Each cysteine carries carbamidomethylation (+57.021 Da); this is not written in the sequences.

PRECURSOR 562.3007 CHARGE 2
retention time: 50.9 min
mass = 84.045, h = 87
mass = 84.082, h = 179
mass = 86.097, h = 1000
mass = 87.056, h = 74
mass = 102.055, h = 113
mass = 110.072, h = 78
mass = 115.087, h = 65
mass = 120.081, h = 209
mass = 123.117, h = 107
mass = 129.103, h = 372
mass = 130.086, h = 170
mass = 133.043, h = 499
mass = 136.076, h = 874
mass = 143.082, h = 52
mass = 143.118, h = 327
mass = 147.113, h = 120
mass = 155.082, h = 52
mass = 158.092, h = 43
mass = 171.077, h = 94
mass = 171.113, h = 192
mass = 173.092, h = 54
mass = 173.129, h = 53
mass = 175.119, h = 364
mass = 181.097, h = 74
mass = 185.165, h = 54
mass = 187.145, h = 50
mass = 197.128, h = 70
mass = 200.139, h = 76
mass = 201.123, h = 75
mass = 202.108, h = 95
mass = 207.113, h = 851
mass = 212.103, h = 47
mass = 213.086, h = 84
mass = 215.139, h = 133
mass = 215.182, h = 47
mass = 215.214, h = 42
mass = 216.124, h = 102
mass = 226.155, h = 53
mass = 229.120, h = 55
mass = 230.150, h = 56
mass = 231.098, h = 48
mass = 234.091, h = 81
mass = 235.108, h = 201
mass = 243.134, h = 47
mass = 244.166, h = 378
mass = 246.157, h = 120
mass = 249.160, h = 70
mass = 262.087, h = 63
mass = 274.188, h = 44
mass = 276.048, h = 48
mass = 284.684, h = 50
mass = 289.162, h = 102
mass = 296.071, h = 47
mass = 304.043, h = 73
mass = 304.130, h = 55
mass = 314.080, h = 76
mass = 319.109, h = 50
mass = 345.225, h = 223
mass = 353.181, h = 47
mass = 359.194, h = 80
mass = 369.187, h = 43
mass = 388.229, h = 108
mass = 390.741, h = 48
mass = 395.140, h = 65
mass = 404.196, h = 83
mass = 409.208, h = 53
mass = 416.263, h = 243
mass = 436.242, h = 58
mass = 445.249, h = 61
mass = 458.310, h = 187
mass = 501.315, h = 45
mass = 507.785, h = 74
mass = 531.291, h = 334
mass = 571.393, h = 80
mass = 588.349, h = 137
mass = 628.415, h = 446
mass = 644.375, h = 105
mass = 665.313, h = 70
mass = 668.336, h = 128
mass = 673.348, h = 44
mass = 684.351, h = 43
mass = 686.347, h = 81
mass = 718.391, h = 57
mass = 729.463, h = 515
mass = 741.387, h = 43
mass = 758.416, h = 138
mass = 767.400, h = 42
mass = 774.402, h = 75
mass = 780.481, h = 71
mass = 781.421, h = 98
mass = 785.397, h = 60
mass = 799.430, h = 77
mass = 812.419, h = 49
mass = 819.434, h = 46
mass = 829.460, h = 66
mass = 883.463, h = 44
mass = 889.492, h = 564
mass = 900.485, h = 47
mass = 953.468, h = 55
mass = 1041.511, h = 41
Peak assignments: [(175.12, "y1"), (246.16, "y2"), (345.23, "y3"), (458.31, "y4"), (571.39, "y5"), (628.42, "y6"), (729.46, "y7"), (889.49, "y8"), (445.25, "y8²⁺"), (235.11, "b2"), (395.14, "b3"), (158.09, "y1-NH3"), (436.24, "y8-H2O²⁺"), (207.11, "a2"), (143.12, "int(GL-CO)"), (171.11, "int(GL)"), (234.09, "int(CT-CO)"), (262.09, "int(CT)"), (319.11, "int(CTG)"), (86.10, "immonium L/I"), (133.04, "immonium C(cam)"), (136.08, "immonium Y")]
Sequence: AYCTGLLVAR
Confidence: 0.99
PTMs: only the fixed ones
Calculated monoisotopic mass: 1122.5856 Da
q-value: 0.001
Protein: Large ribosomal subunit protein uL18 C-terminal eukaryotes domain-containing protein (Esi_0062_0008, D8LR22)
Taxon: Ectocarpus siliculosus
Cleavage: one end was not made by the enzyme

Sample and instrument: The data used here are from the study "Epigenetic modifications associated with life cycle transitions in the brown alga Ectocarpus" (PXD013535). Source species: Ectocarpus siliculosus. The proteins had been digested by trypsin. Acquisition details: instrument Q Exactive HF-X, fragmentation HCD.